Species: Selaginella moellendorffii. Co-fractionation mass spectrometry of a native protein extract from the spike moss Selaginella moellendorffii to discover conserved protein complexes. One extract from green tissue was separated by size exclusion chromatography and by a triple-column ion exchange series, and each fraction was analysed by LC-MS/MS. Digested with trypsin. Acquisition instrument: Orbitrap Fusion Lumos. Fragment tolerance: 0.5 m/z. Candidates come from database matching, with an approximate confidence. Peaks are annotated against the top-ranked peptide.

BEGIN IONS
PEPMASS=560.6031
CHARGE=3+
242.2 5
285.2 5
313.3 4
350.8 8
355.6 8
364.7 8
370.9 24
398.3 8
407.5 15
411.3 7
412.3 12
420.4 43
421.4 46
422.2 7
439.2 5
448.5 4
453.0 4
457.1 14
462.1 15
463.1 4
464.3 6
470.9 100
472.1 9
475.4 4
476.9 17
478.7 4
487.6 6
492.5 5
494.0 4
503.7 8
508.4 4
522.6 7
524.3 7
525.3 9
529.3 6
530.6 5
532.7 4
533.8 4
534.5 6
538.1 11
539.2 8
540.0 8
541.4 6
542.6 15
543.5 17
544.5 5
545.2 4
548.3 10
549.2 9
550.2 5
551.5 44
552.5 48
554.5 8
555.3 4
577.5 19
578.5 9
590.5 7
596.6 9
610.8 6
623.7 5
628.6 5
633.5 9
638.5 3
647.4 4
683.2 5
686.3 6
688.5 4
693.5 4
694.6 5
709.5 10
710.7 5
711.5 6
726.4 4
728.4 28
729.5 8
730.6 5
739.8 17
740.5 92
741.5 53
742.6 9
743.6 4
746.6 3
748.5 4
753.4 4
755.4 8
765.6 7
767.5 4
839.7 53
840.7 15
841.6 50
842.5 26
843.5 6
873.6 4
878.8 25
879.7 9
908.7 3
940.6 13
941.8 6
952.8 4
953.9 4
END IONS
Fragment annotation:
y5	577.5
y6	740.5
y6++	370.9
y7	839.7
y7++	420.4
y8	952.8
y8++	476.9
y13++	739.8
b7	728.4
b7++	364.7
b8	841.6
b8++	421.4
b9	940.6
b9++	470.9
b10++	552.5
b9-H2O++	462.1
b10-H2O++	543.5
y5 isotope	578.5
b7 isotope	729.5
y6 isotope	741.5
y7 isotope	840.7
b8 isotope	842.5
b9 isotope	941.8
y8 isotope	953.9
Possible peptides: {"DSGM[+15.9949]HALIVYDDLSK": "very strong"}
PTMs: oxidation on M4 | Precursor error: +0.1 ppm | Bond coverage: 5 of 14 | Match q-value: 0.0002 | Protein match: ATP synthase subunit alpha (atp1, F2YIA2) | Residues: 262-276 | Protein's organism: Selaginella moellendorffii | Observed mass: 1678.787 Da